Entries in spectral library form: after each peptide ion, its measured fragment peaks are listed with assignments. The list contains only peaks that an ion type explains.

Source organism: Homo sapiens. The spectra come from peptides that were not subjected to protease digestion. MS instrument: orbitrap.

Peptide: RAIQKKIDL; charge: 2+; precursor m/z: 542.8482
[84.044, 60][immonium Q-NH3] [84.081, 295][immonium K-NH3] [86.097, 322][immonium L/I] [229.119, 129][y2-H2O] [247.130, 160][y2]
[341.232, 72][b3] [354.239, 294][b6-H2O++] [354.729, 100][b6-NH3++] [363.243, 619][b6++] [419.786, 999][b7++]
[469.289, 183][b4] [477.299, 513][b8++] [488.310, 77][y4] [580.358, 74][b5-NH3] [597.385, 482][b5]
[725.478, 429][b6] [820.552, 507][b7-H2O]
Conf.: confident, 99%

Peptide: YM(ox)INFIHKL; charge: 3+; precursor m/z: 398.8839
[84.081, 108][immonium K-NH3] [86.097, 834][immonium L/I] [110.072, 308][immonium H] [120.081, 512][immonium F] [132.102, 46][y1]
[136.076, 999][immonium Y] [228.135, 54][internal-IN] [233.133, 159][internal-M(ox)I-CO] [247.109, 71][b2-CH4SO] [251.151, 71][internal-IH]
[260.198, 195][y2] [261.128, 49][internal-M(ox)I] [266.162, 291][internal-HK] [311.107, 192][b2] [379.247, 56][y3-H2O]
[397.257, 417][y3] [424.191, 62][b3] [474.237, 46][b4-CH4SO] [510.341, 59][y4] [538.231, 56][b4]
[621.305, 72][b5-CH4SO] [657.411, 68][y5] [754.427, 41][y6-NH3] [771.452, 170][y6]
Conf.: confident, 99%

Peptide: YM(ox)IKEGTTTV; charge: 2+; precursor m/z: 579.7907
[84.045, 74][immonium E-H2O] [84.082, 169][immonium K-NH3] [86.097, 333][immonium L/I] [118.087, 212][y1] [136.076, 999][immonium Y]
[185.093, 98][internal-TT-H2O] [201.124, 152][y2-H2O] [203.103, 93][internal-TT] [219.135, 438][y2] [247.109, 106][b2-CH4SO]
[311.107, 492][b2] [424.190, 96][b3] [461.722, 81][b8-H2O++] [512.242, 62][b9-H2O++] [547.790, 56][p-CH4SO++]
[735.393, 129][y7] [839.393, 67][b7] [848.477, 254][y8] [922.433, 87][b8-H2O] [940.437, 64][b8]
Conf.: confident, 99%

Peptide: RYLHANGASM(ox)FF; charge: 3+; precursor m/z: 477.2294
[110.072, 82][immonium H] [120.081, 848][immonium F] [136.076, 70][immonium Y] [166.087, 157][y1] [285.661, 81][b4++]
[313.157, 32][y2] [405.263, 49][a3] [406.712, 260][b7++] [433.260, 130][b3] [442.229, 182][b8++]
[485.747, 161][b9++] [550.259, 65][b10-H2O++] [570.317, 78][b4] [641.352, 92][b5] [755.393, 134][b6]
[883.449, 30][b8] [952.471, 999][b9-H2O]
Conf.: confident, 99%

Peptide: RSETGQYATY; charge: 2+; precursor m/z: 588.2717
[84.043, 80][immonium E-H2O] [102.056, 49][immonium E] [136.076, 999][immonium Y] [145.098, 37][internal-AT-CO] [173.093, 134][internal-AT]
[182.082, 629][y1] [235.107, 44][internal-YA] [265.120, 120][y2-H2O] [283.129, 482][y2] [330.160, 81][b6++]
[336.156, 199][y3-H2O] [373.184, 42][b3] [411.690, 72][b7++] [474.232, 62][b4] [497.733, 46][b9++]
[531.254, 112][b5] [579.263, 90][p-H2O++] [631.318, 140][a6] [659.312, 962][b6] [794.380, 394][a7]
[805.352, 65][b7-NH3] [822.376, 663][b7] [865.419, 509][a8] [893.414, 622][b8] [966.470, 149][a9]
[976.447, 98][b9-H2O] [994.460, 172][b9]
Conf.: confident, 99%